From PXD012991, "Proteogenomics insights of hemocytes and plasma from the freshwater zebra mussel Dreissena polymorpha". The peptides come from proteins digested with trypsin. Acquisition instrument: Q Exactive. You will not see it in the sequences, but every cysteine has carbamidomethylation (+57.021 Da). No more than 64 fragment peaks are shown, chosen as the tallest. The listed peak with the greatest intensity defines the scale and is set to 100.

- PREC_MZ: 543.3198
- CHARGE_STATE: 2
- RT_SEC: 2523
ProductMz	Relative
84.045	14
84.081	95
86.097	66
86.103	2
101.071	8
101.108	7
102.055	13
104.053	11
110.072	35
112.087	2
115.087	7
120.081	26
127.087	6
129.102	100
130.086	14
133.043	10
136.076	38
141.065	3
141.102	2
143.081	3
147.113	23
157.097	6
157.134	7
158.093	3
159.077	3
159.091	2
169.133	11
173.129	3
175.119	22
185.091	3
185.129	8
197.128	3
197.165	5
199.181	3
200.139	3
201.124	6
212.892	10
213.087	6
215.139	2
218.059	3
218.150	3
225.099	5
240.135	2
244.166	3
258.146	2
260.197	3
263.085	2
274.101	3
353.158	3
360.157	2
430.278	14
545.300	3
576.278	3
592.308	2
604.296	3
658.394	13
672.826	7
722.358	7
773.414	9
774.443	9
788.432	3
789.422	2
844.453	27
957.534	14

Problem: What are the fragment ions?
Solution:
m/z 175.119: y1
m/z 430.278: y4
m/z 545.300: y5
m/z 658.394: y6
m/z 773.414: y7
m/z 844.453: y8
m/z 957.534: y9
m/z 158.093: y1-NH3
m/z 101.108: a1
m/z 84.081: immonium K-NH3
m/z 86.097: immonium L/I
m/z 112.087: immonium R-NH3

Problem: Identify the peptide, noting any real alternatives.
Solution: KLADLDGVVR
Match probability: 0.99
Not ruled out: none in contention